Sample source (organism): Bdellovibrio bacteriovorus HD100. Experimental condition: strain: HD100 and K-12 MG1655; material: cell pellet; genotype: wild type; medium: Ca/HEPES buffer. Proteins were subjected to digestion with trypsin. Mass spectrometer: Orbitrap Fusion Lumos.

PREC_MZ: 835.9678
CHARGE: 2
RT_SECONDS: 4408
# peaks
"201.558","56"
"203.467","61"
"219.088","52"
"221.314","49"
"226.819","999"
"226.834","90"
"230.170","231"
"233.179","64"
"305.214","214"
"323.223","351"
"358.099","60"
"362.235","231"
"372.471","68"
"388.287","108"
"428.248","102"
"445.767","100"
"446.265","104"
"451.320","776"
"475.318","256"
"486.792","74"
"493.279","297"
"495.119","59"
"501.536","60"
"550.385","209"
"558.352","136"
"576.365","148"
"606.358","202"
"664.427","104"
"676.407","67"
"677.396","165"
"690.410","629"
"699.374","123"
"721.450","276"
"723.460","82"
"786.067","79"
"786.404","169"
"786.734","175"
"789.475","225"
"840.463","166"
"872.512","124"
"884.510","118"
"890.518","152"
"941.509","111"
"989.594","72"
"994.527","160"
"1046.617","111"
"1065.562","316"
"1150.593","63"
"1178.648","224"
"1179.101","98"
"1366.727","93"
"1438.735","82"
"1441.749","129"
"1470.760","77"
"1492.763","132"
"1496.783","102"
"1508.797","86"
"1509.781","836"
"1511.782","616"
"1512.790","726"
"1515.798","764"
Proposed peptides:
1. (+304.21)-GMLAYTVASQGLR (confidence 0.99)
Modified residues: a TMTpro tag on the N-terminus
Error: +3.8 ppm
Backbone bonds with an ion: 6 of 12
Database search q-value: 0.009
Protein match: Putative pyruvate, phosphate dikinase regulatory protein (Bd1093, Q6MNY2)
Location: 63-75
Taxon: Bdellovibrio bacteriovorus
Residues the ladder does not order: V7-R13
Marked peaks: 1065.562 [y10+] | 493.279 [b2+] | 362.235 [b1+] | 1178.648 [y11+] | 305.214 [tag ion] | 606.358 [b3+] | 840.463 [b5+] | 677.396 [b4+] | 994.527 [y9+] | 941.509 [b6+]